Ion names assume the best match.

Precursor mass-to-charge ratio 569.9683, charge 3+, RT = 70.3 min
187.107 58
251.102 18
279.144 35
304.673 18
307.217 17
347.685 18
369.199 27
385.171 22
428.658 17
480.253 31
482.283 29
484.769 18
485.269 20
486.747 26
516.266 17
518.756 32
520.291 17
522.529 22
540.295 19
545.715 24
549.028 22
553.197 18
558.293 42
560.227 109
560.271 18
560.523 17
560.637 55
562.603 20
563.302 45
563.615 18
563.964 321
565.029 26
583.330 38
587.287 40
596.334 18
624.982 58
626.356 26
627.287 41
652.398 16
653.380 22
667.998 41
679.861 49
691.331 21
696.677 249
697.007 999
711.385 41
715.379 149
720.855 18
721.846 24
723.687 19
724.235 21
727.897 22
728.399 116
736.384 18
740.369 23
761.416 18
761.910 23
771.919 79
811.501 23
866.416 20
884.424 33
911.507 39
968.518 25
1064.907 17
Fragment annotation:
279.14  b2
347.69  y6-NH3++
369.20  y3
482.28  y4
484.77  y9++
485.27  y9++ isotope
563.96  p-H2O+++
583.33  y5
627.29  b5
679.86  y12++
711.39  y6
715.38  y13++
740.37  b6
771.92  y14++
866.42  b8-H2O
884.42  b8
968.52  y9
Best match: [+27.9949]-HIANYISGIQTIGHR
Posterior probability: 85%
Calculated monoisotopic mass: 1706.8853 Da
Mass error: -1.3 ppm
Bond coverage: 10 of 14
Order not fixed by the main ion series: N4-Y5, S7-G8, G13-R15

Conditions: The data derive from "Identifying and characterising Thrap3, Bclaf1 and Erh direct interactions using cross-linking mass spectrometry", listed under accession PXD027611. Taxon: Mus musculus. Recorded for this sample: strain: mouse embryonic stem cells; material: nuclear extract; treatment: DSSO cross-linking; extract: anti-ARID1A immunoprecipitation, high-pH reversed-phase fractionated. The proteins underwent trypsin digestion. MS2 spectra: CID, acquired on Orbitrap Fusion Lumos.